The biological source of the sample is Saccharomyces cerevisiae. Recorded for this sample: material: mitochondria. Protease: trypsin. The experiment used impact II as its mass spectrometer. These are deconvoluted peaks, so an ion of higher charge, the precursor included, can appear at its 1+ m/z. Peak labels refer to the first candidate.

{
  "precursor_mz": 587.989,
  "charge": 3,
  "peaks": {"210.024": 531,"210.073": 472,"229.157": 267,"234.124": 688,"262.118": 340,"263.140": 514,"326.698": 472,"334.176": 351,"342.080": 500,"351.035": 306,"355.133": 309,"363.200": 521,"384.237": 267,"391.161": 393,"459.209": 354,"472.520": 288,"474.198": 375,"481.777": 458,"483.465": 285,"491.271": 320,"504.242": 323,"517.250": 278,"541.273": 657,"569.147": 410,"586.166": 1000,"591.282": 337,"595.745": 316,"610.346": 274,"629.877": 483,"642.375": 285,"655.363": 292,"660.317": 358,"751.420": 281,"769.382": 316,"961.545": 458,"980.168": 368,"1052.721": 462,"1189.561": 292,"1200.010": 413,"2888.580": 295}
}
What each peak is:
y8	961.545
b2 +NF	262.118
b3 +E	391.161
b4 +I	504.242
b5 +S	591.282
a2	234.124
Proposed peptide: NFEISPIPNNFLTKK
Estimated confidence: good, 90%
Other possibilities: none
Elemental formula: C82H128N20O23 | Theoretical neutral mass: 1760.9461 Da | Matched intensity: 16% | Backbone bonds with an ion: 5 of 14 | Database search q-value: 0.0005 | Protein: Membrane-anchored lipid-binding protein YSP2 (YSP2, Q06681) | Protein positions: 888-902 | Species: Saccharomyces cerevisiae | Measured neutral mass: 1760.945 Da | Stretches of unproven order: N1-F2, P6-I7, P8-K15